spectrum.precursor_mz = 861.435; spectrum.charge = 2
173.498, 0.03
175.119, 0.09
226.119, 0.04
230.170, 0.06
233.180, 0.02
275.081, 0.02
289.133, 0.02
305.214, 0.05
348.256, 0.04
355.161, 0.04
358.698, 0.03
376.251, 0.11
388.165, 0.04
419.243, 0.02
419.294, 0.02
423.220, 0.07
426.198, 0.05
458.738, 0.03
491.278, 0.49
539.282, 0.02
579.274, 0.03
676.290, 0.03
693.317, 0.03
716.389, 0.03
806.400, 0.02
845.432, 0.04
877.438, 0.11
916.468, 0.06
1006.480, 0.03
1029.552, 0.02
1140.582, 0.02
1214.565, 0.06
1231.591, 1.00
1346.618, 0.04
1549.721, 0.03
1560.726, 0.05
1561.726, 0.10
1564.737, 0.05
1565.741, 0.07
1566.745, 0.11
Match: (tmtpro)-ADPQEAINC(cam)LMR
Certainty: firm, 99%
Modifications: a TMTpro tag on the N-terminus and carbamidomethylation on C9
Elemental formula: C65[13C]7H121N19[15N]2O23S2
Taxon: Rattus norvegicus
Neutral mass: 1720.855 Da
Fragment matches:
173.498, 0.03 = none
175.119, 0.09 = y1
226.119, 0.04 = int(PQ)
230.170, 0.06 = none
233.180, 0.02 = none
275.081, 0.02 = int(NC(cam))
289.133, 0.02 = y2-NH3
305.214, 0.05 = intact tag
348.256, 0.04 = a1
355.161, 0.04 = int(PQE)
358.698, 0.03 = none
376.251, 0.11 = b1
388.165, 0.04 = int(INC(cam))
419.243, 0.02 = y3
419.294, 0.02 = none
423.220, 0.07 = none
426.198, 0.05 = int(PQEA)
458.738, 0.03 = none
491.278, 0.49 = b2
539.282, 0.02 = int(PQEAI)
579.274, 0.03 = y4
676.290, 0.03 = y5-NH3
693.317, 0.03 = y5
716.389, 0.03 = b4
806.400, 0.02 = y6
845.432, 0.04 = b5
877.438, 0.11 = y7
916.468, 0.06 = b6
1006.480, 0.03 = y8
1029.552, 0.02 = b7
1140.582, 0.02 = none
1214.565, 0.06 = y10-NH3
1231.591, 1.00 = y10
1346.618, 0.04 = y11
1549.721, 0.03 = none
1560.726, 0.05 = none
1561.726, 0.10 = none
1564.737, 0.05 = none
1565.741, 0.07 = none
1566.745, 0.11 = none

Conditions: Taxon: Rattus norvegicus. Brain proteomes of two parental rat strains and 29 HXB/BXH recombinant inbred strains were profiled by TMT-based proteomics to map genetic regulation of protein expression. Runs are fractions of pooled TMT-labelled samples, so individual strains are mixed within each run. Sample conditions: material: whole brain. The digestion used trypsin. MS instrument: Orbitrap Fusion | fragmentation: HCD.